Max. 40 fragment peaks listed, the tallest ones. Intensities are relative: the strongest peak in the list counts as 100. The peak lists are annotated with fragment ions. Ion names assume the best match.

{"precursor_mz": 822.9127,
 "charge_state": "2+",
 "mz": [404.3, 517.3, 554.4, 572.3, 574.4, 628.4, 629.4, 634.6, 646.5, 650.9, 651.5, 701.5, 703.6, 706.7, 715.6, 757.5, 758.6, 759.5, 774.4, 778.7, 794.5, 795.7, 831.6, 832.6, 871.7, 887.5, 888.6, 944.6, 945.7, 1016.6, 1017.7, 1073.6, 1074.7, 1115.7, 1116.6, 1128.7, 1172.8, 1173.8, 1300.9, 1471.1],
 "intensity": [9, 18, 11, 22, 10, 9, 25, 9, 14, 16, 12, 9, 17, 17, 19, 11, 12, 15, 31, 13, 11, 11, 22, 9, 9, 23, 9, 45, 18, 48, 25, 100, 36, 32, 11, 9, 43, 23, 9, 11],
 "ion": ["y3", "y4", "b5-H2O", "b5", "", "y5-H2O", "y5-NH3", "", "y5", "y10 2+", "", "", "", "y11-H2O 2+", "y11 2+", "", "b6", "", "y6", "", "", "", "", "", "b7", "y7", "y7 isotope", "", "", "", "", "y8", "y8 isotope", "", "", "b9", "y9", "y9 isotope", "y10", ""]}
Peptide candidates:
1. TNEKVE[+57.0215]LQELNDR, 0.70
2. anything else, 0.30
Precursor neutral mass: 1643.811 Da

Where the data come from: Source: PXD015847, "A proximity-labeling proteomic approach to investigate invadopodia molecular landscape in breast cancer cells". The sample derives from Homo sapiens. Proteins were digested with trypsin. Instrument used: LTQ Orbitrap Velos. MS2 resolution: low (0.5 m/z tolerance).